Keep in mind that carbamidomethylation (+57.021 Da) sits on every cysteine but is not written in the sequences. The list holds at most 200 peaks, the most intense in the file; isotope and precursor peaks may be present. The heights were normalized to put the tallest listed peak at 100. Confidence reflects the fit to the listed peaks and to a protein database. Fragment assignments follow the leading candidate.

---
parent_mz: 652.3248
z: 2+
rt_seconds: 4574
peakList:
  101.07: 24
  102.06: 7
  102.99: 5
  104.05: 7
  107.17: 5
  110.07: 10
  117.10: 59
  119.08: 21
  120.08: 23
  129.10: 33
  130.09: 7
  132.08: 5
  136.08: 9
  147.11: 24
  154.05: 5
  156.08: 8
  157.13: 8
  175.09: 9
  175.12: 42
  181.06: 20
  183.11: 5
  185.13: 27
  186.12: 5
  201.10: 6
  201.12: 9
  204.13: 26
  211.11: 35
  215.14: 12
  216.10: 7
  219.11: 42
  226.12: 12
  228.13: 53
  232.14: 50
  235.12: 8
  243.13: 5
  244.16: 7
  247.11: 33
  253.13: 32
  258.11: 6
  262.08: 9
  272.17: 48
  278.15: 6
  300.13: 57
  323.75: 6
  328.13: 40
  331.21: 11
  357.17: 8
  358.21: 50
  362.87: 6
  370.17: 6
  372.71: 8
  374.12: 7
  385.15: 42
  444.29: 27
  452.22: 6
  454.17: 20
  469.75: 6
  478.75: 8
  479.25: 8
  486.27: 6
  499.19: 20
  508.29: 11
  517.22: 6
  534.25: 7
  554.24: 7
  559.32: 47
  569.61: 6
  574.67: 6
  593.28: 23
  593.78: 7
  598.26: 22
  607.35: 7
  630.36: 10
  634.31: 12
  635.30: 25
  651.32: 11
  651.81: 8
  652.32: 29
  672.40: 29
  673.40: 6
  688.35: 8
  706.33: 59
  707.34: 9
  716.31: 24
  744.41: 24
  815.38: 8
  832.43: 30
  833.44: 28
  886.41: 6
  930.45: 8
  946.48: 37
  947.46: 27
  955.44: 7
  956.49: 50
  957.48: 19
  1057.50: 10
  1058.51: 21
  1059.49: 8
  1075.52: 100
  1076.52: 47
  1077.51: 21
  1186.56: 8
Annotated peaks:
175.12	y1
232.14	y2
331.21	y3
444.29	y4
559.32	y5
672.40	y6
832.43	y7
946.48	y8
1075.52	y9
228.13	b2
357.17	b3
1057.50	y9-H2O
1186.56	y10-NH3
593.28	y10-H2O 2+
211.11	b2-NH3
101.07	immonium Q
102.06	immonium E
593.78	y10-H2O 2+ isotope
673.40	y6 isotope
833.44	y7 isotope
1076.52	y9 isotope
Possible sequences:
1. VQENCIDLVGR with an M+1 precursor (probable)
Modifications: only the fixed ones
Calculated monoisotopic mass: 1301.6398 Da
Protein: Splicing factor 3B subunit 1 (SF3B1, O75533)
Species: Homo sapiens
Measured neutral mass: 1302.635 Da (M+1 peak)
Order taken from the database: V1-Q2

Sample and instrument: Derived from Homo sapiens. Experimental condition: material: omental adipose tissue; method: label-free, Q Exactive. Digest: trypsin. Method used for fragmentation: HCD.